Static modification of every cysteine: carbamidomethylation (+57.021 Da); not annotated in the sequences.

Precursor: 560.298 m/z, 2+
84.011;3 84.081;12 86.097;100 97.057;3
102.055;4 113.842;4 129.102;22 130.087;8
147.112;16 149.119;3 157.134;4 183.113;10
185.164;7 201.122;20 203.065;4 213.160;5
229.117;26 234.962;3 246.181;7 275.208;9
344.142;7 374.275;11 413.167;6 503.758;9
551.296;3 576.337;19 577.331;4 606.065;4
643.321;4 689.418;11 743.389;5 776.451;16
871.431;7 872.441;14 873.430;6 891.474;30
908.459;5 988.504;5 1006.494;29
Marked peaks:
K-NH3 immonium	84.081
L/I immonium	86.097
y(1)-H2O	129.102
y(1)-NH3	130.087
y(1)	147.112
a(2)	201.122
DS internal	203.065
b(2)	229.117
y(2)	275.208
b(3)	344.142
y(3)	374.275
b(4)-H2O	413.167
y(9)²⁺	503.758
precursor-H2O²⁺	551.296
y(5)	576.337
y(6)	689.418
y(7)	776.451
y(8)	891.474
y(9)-H2O	988.504
y(9)	1006.494
Match: IDDSISDVKK
Reliability: very high
Protein: Iron-siderophore ABC transporter (Binding lipoprotein) (BATR1942_20615, A0ABM5M4E2)
Taxon: Bacillus atrophaeus
Neutral mass: 1118.581 Da
Order not fixed by the main ion series: S6-D7

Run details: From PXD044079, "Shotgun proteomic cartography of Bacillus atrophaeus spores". Sampled organism(s): Bacillus atrophaeus ATCC 9372. Sample details: strain: ATCC 9372; material: spores; extract: SDS-PAGE single band, trypsin digest. Digested with trypsin. The instrument in this experiment was Q Exactive HF.